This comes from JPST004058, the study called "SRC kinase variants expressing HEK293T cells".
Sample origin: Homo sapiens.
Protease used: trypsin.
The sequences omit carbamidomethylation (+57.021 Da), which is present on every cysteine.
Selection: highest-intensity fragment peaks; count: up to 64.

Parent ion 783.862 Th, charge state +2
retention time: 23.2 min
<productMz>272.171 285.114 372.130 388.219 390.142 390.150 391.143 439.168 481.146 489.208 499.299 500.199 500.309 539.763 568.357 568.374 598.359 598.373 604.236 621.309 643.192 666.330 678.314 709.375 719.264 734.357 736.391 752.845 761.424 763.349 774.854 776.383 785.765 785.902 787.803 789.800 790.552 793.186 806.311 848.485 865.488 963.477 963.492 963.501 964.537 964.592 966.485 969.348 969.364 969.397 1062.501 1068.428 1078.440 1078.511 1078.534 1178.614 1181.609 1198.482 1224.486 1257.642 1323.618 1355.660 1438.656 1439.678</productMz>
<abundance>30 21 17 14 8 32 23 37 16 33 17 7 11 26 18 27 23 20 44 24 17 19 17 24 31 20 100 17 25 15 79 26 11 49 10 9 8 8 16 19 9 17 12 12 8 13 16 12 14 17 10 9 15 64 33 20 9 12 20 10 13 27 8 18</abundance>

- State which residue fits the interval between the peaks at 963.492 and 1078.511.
  The residue mass of aspartate (D) is 115.027, which matches the gap of 115.019.

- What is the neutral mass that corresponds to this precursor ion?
  The neutral mass is 1565.709 Da, from (m/z − 1.00728) × 2.

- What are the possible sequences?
  RTQIVYSDDVY[+79.9663]K - 99%

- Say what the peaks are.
  774.854 is p-H2O(2+); 1078.511 is b9; 604.236 is y4; 489.208 is y3; 719.264 is y5; 539.763 is b9(2+); 761.424 is b6; 598.373 is b5; 372.130 is y2-H2O; 499.299 is b4; 806.311 is y6; 969.364 is y7; 963.492 is b8; 1068.428 is y8; 390.142 is y2

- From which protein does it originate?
  Negative elongation factor E (NELFE, P18615), residues 362 to 373.

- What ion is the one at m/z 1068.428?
  It is y8 at m/z 1068.428: the last 8 residues (VYSDDVYK), charge 1+.